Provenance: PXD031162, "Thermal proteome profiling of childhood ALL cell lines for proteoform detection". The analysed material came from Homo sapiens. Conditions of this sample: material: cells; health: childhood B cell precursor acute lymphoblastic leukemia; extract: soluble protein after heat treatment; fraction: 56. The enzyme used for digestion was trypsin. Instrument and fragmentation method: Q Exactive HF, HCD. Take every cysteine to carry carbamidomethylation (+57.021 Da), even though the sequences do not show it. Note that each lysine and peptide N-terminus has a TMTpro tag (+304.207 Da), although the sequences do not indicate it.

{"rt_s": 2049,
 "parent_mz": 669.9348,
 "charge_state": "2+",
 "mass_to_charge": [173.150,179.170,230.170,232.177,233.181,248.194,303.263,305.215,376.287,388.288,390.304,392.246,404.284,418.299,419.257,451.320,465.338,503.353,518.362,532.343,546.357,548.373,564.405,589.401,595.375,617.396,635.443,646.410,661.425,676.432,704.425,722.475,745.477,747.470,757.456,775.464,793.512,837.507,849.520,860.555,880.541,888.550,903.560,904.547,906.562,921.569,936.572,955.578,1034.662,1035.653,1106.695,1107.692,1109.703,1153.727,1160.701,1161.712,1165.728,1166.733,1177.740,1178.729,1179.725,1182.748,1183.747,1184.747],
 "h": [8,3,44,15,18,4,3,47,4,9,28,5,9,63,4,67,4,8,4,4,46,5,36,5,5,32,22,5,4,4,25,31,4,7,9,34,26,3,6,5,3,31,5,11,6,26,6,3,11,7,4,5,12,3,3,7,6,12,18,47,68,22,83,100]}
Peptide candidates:
#1 LQASALK (very strong, 99%)
Precursor mass error: +1.7 ppm
Matched intensity: 49%
Bond coverage: 6 of 6
Species: Homo sapiens
Cleavage: one end was not made by the enzyme
Explained peaks: [(305.215, "tag ion"), (390.304, "a1"), (418.299, "b1"), (451.320, "y1"), (518.362, "a2"), (546.357, "b2"), (564.405, "y2"), (589.401, "a3"), (617.396, "b3"), (635.443, "y3"), (661.425, "p-NH3(2+)"), (676.432, "a4"), (704.425, "b4"), (722.475, "y4"), (747.470, "a5"), (757.456, "b5-H2O"), (775.464, "b5"), (793.512, "y5"), (860.555, "a6"), (888.550, "b6"), (903.560, "y6-H2O"), (904.547, "y6-NH3"), (921.569, "y6")]